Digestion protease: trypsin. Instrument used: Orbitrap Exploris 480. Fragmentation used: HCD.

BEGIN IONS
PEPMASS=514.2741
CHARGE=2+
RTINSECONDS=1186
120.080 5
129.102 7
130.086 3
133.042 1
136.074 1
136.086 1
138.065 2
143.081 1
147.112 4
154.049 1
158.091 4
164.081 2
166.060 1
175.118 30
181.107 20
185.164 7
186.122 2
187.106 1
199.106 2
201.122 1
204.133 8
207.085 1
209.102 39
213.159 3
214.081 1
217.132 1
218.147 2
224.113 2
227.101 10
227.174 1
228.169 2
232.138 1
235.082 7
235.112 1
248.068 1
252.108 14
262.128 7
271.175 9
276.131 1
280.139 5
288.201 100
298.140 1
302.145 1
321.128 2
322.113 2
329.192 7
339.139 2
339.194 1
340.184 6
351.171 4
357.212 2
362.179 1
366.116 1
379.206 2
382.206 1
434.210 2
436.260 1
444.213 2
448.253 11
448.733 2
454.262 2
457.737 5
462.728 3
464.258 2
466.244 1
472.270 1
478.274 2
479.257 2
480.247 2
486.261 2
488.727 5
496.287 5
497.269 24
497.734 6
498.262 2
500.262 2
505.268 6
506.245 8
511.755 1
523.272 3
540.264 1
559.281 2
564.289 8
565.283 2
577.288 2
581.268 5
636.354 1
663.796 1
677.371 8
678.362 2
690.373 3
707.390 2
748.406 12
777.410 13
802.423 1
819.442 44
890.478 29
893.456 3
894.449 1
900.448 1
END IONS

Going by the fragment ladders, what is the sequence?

Precursor m/z 514.2741 at 2+ works out to 1026.534 Da neutral mass.

y series from the C-terminal end, starting value H2O + H+ (19.018):
y1 175.118: +156.100 = R
y2 232.138: +57.020 = G
y3 379.206: +147.068 = F
y5 564.289: +185.083 = a gap that could be A + N, or G + Q
y6 677.371: +113.082 = L/I
y7 748.406: +71.035 = A
y8 819.442: +71.036 = A
y9 890.478: +71.036 = A
Delta (MH+ - last y): 137.06 = H

b ions, from the N-terminus, starting at a proton (1.007):
b2 209.102: +208.095 = a gap that could be A + H
b3 280.139: +71.037 = A
b5 464.258: +184.119 = a gap that could be A + L/I

These steps get as far as HAAAL<185.083>FGR, leaving the gaps open. Each L may be isoleucine.

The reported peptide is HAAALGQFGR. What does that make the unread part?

The gap of 185.083 is GQ, calculated 185.080.
Peptide mass: 1026.536 Da (calculated).

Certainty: confident, 99%
Labelled peaks: 120.080 = F immonium; 158.091 = y1-NH3; 175.118 = y1; 181.107 = a2; 209.102 = b2; 232.138 = y2; 262.128 = b3-H2O; 280.139 = b3; 362.179 = y3-NH3; 379.206 = y3; 464.258 = b5; 505.268 = prec-H2O²⁺; 564.289 = y5; 677.371 = y6; 748.406 = y7; 802.423 = y8-NH3; 819.442 = y8; 890.478 = y9